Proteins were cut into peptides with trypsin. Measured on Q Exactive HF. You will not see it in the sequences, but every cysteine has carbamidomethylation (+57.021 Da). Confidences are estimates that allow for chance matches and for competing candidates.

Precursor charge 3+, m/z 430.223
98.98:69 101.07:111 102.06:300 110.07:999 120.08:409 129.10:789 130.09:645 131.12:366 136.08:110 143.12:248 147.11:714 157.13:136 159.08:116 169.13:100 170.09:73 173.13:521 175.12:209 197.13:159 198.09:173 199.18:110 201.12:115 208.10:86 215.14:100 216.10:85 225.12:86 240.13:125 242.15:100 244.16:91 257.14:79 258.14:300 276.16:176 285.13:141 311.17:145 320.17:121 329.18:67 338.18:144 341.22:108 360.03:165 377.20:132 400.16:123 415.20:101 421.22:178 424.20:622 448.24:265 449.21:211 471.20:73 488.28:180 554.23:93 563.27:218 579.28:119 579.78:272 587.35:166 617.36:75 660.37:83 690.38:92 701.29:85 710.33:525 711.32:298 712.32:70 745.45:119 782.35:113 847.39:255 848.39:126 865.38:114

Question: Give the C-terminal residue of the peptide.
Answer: Lysine [K].

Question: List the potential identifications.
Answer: IQSIHFDATEK (99%)

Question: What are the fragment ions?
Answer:
mz,ion
101.07,immonium Q
102.06,immonium E
110.07,immonium H
120.08,immonium F
129.10,y1-H2O
130.09,y1-NH3
147.11,y1
173.13,int(SI-CO)
198.09,int(QS-H2O)
201.12,int(SI)
216.10,int(QS)
225.12,b2-NH3
242.15,b2
257.14,int(HF-CO)
258.14,y2-H2O
276.16,y2
285.13,int(HF)
311.17,b3-H2O
320.17,int(SIH-H2O)
329.18,b3
338.18,int(SIH)
377.20,y3
400.16,int(HFD)
415.20,y7-H2O(2+)
424.20,y7(2+)
448.24,y4
471.20,int(HFDA)
563.27,y5
579.28,y10-H2O(2+)
579.78,y10-NH3(2+)
710.33,y6
847.39,y7
848.39,y7 M+1

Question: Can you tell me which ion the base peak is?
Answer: The peak at m/z 110.07 is assigned to immonium H, which represents the immonium ion of histidine.

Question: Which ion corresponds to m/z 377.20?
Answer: It is y3 at m/z 377.20: the last 3 residues (TEK), charge 1+.

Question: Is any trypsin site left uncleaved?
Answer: Zero.

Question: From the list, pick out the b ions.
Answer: b2 and b3.